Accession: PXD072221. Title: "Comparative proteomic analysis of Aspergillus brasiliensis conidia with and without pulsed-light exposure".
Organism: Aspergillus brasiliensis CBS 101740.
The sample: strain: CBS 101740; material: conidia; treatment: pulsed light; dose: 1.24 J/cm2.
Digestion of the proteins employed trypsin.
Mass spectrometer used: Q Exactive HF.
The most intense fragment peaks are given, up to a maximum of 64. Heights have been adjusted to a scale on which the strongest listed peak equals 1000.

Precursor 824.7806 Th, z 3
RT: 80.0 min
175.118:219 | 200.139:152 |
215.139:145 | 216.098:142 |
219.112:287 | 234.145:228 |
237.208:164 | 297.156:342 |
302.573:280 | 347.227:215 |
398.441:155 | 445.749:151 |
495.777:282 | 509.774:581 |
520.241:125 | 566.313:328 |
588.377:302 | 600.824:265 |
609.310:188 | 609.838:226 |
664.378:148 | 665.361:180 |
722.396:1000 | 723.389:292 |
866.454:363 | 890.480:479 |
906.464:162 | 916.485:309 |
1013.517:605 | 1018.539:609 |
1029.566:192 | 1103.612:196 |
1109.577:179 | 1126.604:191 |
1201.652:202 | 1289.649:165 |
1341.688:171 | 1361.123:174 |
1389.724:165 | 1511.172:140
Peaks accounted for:
234.145,y2
347.227,y3
588.377,y6
866.454,y8
1013.517,y9
1126.604,y10
1341.688,y12
609.310,b5
722.396,b6
890.480,b8
445.749,b8++
1018.539,b9
509.774,b9++
566.313,b10++
609.838,b11++
215.139,y4-NH3++
1109.577,y10-NH3
1201.652,b11-NH3
600.824,b11-H2O++
665.361,b12-NH3++
216.098,internal SQ
297.156,internal PAQ
Candidates, best first:
* RIHDSLPAQISQIFYDAAVISK, probability 99%
Elemental formula: C112H178N30O33
Theoretical neutral mass: 2471.3173 Da
Share of listed intensity explained: 66%
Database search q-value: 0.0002
From protein: Nephrocystin 3-like N-terminal domain-containing protein (ASPBRDRAFT_211648, A0A1L9U3L0)
Residues: 794-815
Organism: Aspergillus brasiliensis
Residues the ladder does not order: R1-S5, P7-A8, Y15-D16, A17-V19, S21-K22